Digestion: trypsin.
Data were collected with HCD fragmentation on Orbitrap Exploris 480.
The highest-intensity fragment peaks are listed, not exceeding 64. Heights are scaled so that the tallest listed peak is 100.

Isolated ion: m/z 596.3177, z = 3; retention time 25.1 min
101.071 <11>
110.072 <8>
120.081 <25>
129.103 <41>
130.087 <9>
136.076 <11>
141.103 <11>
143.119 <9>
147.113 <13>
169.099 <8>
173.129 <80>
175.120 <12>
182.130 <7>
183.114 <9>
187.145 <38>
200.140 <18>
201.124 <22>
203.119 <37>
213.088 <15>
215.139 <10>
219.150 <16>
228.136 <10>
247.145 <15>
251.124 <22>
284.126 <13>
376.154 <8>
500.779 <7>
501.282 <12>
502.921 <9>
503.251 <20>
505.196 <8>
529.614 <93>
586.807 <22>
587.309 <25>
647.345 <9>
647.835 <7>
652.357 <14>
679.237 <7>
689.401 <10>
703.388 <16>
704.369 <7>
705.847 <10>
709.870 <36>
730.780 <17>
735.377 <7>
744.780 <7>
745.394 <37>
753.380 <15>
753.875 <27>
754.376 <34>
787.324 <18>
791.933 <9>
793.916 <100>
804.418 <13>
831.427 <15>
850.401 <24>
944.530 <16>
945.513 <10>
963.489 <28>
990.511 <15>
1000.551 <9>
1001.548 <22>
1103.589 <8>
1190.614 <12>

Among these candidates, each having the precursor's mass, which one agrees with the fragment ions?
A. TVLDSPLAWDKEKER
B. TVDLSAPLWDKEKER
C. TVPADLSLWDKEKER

C. Totals of matched b and y ions: 6 for A, 8 for B and 11 for C.

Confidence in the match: 99%
Ion assignments:
  173.129 a(2)+
  175.120 y(1)+
  183.114 b(2)-H2O+
  201.124 b(2)+
  284.126 internal-PAD
  529.614 y(13)+++
  586.807 y(9)-H2O++
  587.309 y(9)-H2O++ 13C
  652.357 y(10)++
  689.401 y(5)+
  709.870 y(11)++
  745.394 y(12)++
  793.916 y(13)++
  804.418 y(6)+
  990.511 y(7)+
  1103.589 y(8)+
  1190.614 y(9)+